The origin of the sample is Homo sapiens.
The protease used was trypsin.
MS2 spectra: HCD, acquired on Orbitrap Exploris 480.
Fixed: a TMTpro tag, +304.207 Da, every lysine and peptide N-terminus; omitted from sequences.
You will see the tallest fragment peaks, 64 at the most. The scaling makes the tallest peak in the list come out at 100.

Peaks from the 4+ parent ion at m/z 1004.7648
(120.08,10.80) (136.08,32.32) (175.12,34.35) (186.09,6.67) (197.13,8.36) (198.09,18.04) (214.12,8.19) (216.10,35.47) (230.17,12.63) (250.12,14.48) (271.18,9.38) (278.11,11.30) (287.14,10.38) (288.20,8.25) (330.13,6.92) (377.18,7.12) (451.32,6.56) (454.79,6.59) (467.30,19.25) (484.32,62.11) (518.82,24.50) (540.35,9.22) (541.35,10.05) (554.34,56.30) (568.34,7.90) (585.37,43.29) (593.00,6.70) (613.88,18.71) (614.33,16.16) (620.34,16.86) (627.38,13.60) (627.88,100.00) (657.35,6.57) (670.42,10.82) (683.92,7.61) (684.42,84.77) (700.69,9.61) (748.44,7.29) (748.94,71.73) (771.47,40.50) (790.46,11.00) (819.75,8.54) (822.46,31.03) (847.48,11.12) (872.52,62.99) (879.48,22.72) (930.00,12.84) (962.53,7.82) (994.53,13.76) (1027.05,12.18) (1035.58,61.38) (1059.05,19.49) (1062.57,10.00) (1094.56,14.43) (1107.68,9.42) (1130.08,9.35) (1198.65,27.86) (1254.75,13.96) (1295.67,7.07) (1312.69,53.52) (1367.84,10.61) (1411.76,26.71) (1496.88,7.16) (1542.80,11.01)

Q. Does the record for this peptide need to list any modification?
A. Yes. Modification entry: oxidation on M9.

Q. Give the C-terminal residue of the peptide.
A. Arginine, symbol R.

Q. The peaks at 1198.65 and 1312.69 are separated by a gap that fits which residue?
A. Between the peaks lies a gap of 114.04, matching asparagine (N), for which the residue mass is 114.04.

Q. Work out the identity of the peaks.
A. 175.12 = y1 +R | 288.20 = y2 +L | 484.32 = y4 +PV | 585.37 = y5 +T | 771.47 = y7 +SV | 872.52 = y8 +T | 1035.58 = y9 +Y | 1198.65 = y10 +Y | 1312.69 = y11 +N | 1411.76 = y12 +V | 1542.80 = y13 +M | 454.79 = b3++ +GKN | 518.82 = b4++ +Q | 1107.68 = b5 +A | 554.34 = b5++ | 1254.75 = b6 +F | 627.88 = b6++ | 1367.84 = b7 +I | 684.42 = b7++ | 1496.88 = b8 +E | 748.94 = b8++ | 822.46 = b9++ +M[+15.9949] | 879.48 = b10++ +N | 930.00 = b11++ +T | 994.53 = b12++ +E | 1059.05 = b13++ +E | 1094.56 = b14++ +A | 1130.08 = b15++ +A | 271.18 = y2-NH3 | 467.30 = y4-NH3 | 568.34 = y5-NH3 | 1295.67 = y11-NH3 | 186.09 = int. AN | 197.13 = int. PV | 198.09 = int. NT-H2O | 214.12 = int. VN | 216.10 = int. NT | 250.12 = int. NY-CO | 278.11 = int. NY | 287.14 = int. ANT | 330.13 = int. EEA | 377.18 = int. VNY | 120.08 = immonium F | 136.08 = immonium Y

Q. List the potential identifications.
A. GKNQAFIEM[+15.9949]NTEEAANTMVNYYTSVTPVLR 99%

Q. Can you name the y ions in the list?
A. y1, y2, y4, y5, y7, y8, y9, y10, y11, y12 and y13.

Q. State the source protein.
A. Polypyrimidine tract-binding protein 1 (PTBP1, P26599), residues 93 to 122.

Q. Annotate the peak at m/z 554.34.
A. Assignment for m/z 554.34: b5++, i.e. the first 5 residues (GKNQA), charge 2+.

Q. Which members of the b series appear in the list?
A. b3, b4, b5, b6, b7, b8, b9, b10, b11, b12, b13, b14 and b15.